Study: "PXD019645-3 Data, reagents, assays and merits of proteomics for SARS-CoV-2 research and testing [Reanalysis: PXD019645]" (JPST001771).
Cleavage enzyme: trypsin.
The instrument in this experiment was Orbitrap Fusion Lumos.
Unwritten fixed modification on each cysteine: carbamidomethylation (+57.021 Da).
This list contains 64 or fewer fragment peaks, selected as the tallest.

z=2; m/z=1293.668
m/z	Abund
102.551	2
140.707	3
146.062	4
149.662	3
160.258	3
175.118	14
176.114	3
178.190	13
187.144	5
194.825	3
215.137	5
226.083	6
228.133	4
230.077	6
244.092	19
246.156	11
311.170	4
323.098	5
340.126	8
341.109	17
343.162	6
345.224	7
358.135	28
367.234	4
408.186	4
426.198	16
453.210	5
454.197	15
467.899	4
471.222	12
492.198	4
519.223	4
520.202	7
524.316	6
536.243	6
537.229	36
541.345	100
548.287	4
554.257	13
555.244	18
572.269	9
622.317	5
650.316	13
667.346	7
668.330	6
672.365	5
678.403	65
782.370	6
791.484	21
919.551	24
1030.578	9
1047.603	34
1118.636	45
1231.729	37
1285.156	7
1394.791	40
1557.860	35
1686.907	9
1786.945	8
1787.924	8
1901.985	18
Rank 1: QDNLTIDTQYYLAQQIHPVVAR 99%
PTMs: none
Formula: C115H180N32O36
Matched intensity: 80%
Cleavages seen: 18 of 21
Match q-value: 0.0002
Observed mass: 2585.321 Da
Stretches of unproven order: Q1-D2, T8-Q9, P18-V19
Peak labels: 175.118 y1 | 246.156 y2 | 345.224 y3 | 541.345 y5 | 678.403 y6 | 791.484 y7 | 919.551 y8 | 1047.603 y9 | 1118.636 y10 | 1231.729 y11 | 1394.791 y12 | 1557.860 y13 | 1786.945 y15 | 1901.985 y16 | 244.092 b2 | 358.135 b3 | 471.222 b4 | 572.269 b5 | 524.316 y5-NH3 | 1030.578 y9-NH3 | 226.083 b2-H2O | 340.126 b3-H2O | 341.109 b3-NH3 | 453.210 b4-H2O | 454.197 b4-NH3 | 554.257 b5-H2O | 555.244 b5-NH3 | 667.346 b6-H2O | 668.330 b6-NH3 | 782.370 b7-H2O | 1285.156 precursor-NH3^2+ | 187.144 int(LT-CO) | 215.137 int(LT) | 228.133 int(NL) | 230.077 int(DN) | 343.162 int(DNL) | 367.234 int(PVVA)